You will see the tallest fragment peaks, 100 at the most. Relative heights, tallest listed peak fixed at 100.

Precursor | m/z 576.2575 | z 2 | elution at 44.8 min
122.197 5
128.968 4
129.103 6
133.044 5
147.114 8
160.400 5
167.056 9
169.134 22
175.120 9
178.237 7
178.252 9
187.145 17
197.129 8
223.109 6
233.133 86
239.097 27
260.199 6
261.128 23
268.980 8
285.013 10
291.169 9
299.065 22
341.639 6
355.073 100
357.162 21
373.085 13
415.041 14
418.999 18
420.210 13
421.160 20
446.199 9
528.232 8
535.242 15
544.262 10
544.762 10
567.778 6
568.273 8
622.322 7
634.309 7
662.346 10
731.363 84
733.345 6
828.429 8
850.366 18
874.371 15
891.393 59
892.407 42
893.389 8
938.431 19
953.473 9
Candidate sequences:
- M[Oxidation]IC[Carbamidomethyl]PVDESGK (firm, 99%)
Formula: C46H78N12O18S2
Precursor error: +0.5 ppm
Backbone bonds with an ion: 7 of 9
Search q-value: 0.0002
Protein match: Isoleucine--tRNA ligase, cytoplasmic (iars-1, Q21926)
Organism: Caenorhabditis elegans
Neutral mass: 1150.500 Da
Assignments:
mz,ion
233.133,a2+
731.363,y7+
891.393,y8+
261.128,b2+
357.162,b3-CH4SO+
421.160,b3+
535.242,y5+
874.371,y8-NH3+
420.210,y4+
544.762,precursor-CH4SO++ isotope
544.262,precursor-CH4SO++
291.169,y3+
446.199,y8++
197.129,b2-CH4SO+
528.232,int PVDES
147.114,y1+
634.309,y6+
129.103,y1-H2O+
133.044,immonium C(cam)

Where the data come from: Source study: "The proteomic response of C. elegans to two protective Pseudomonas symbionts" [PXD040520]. The sample is from Caenorhabditis elegans. Proteolysis was carried out with trypsin. These are HCD spectra acquired on Orbitrap Fusion Lumos.